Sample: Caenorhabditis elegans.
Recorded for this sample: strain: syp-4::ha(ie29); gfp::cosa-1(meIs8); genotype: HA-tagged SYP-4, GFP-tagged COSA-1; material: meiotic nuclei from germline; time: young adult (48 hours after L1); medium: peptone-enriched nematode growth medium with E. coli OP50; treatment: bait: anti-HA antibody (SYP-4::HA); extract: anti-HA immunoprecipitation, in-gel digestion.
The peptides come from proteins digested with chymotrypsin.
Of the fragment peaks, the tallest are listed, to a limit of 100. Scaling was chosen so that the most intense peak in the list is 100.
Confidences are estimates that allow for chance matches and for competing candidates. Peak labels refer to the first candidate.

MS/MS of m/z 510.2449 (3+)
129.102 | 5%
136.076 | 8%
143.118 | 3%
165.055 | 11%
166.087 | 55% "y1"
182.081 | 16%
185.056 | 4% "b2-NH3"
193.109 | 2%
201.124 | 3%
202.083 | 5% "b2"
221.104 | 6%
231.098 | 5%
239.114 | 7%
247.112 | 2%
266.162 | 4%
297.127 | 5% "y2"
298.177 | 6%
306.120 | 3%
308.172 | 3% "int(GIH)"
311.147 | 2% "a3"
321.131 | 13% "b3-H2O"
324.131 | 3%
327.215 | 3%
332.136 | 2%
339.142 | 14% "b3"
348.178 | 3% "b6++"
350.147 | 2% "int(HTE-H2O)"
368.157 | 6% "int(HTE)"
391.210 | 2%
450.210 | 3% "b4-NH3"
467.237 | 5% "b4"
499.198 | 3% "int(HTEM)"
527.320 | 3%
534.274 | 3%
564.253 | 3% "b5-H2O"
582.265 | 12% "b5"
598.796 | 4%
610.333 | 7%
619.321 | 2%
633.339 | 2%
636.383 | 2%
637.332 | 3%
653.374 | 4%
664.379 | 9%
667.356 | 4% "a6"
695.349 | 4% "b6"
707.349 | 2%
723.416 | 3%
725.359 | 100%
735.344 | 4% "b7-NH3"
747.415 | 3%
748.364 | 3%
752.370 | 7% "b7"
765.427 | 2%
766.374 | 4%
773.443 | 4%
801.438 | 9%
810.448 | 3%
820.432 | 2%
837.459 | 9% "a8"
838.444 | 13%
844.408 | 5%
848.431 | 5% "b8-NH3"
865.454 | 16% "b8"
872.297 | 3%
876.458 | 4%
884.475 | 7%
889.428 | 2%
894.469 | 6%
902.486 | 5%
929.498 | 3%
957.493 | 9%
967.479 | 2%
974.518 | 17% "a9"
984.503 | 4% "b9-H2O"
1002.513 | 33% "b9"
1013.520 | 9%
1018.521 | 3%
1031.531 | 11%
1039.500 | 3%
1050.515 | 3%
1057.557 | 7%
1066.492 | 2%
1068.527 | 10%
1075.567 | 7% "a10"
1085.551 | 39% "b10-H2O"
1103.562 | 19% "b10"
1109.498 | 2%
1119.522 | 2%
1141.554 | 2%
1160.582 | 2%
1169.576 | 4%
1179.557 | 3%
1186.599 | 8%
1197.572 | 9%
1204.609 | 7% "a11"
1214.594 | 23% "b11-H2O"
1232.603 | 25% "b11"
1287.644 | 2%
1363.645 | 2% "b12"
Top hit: SNHKDLGIHTEMF
Estimated confidence: 99%
Next best: none close
Modifications: none
Elemental formula: C66H101N19O21S
Calculated monoisotopic mass: 1527.7140 Da
Precursor mass error: -0.7 ppm
Intensity explained: 47%
Bonds covered: 11 of 12
Protein: Acetyl-CoA hydrolase (acer-1, Q18599)
Species: Caenorhabditis elegans
Order not shown by the fragments: S1-N2